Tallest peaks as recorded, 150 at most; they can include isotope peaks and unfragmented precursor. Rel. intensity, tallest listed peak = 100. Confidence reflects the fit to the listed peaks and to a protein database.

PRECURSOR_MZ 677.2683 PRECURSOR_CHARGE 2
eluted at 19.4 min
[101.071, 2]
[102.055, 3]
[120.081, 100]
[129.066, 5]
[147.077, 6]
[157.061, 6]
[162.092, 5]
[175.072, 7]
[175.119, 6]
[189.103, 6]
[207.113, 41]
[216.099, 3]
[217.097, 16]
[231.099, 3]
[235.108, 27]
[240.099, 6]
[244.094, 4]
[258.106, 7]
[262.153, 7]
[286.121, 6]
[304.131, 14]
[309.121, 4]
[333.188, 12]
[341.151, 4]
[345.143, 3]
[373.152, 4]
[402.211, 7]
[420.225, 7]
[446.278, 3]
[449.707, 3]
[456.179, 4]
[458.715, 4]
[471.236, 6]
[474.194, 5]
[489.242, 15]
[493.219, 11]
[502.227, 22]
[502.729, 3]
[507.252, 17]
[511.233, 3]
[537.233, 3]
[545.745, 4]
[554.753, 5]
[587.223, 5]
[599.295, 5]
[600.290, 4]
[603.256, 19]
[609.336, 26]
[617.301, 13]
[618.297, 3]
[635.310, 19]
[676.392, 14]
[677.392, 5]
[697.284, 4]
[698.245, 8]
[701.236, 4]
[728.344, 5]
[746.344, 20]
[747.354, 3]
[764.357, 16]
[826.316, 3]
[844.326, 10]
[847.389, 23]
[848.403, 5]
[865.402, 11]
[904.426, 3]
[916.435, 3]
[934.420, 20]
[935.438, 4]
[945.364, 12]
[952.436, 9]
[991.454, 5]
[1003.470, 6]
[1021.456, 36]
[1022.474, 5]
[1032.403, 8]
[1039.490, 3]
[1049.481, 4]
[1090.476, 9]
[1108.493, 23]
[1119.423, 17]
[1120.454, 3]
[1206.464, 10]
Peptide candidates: {"FSSSTEQSS[Phospho]ASR": "about even, 50%", "FSSSTEQS[Phospho]SASR": "about even, 40%", "FSSST[Phospho]EQSSASR": "less likely, 10%"}
Too few site-determining ions to place the modification firmly.
Measured neutral mass: 1352.522 Da
Fragment matches (first sequence):
y1: 175.12
y2: 262.15
y3: 333.19
y5: 587.22
y7: 844.33
y8: 945.36
y9: 1032.40
y10: 1119.42
y11: 1206.46
b2: 235.11
y4-98: 402.21
y5-98: 489.24
y6-98: 617.30
y6-17: 698.25
y7-98: 746.34
y7-18: 826.32
y8-98: 847.39
y9-98: 934.42
y10-98: 1021.46
y10-98^2: 511.23
y11-98: 1108.49
y11-98^2: 554.75
b2-18: 217.10
b3-18: 304.13
a2: 207.11
SS-28 internal: 147.08
SS-18 internal: 157.06
SS internal: 175.07
QS internal: 216.10
TE internal: 231.10
EQS internal: 345.14
immonium Q: 101.07
immonium E: 102.06
immonium F: 120.08
y7-98 13C: 747.35

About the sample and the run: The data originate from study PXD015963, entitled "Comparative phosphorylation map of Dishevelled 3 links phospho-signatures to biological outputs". Sampled organism(s): Homo sapiens. Recorded for this sample: strain: HEK293T; material: cells, anti-FLAG immunoprecipitate (DVL3 gel band); genotype: FLAG-DVL3 overexpression; treatment: PKCδ co-expression; extract: unenriched digest. The proteins had been digested by trypsin. The peptide ions were fragmented by HCD; the mass spectrometer was LTQ Orbitrap Elite.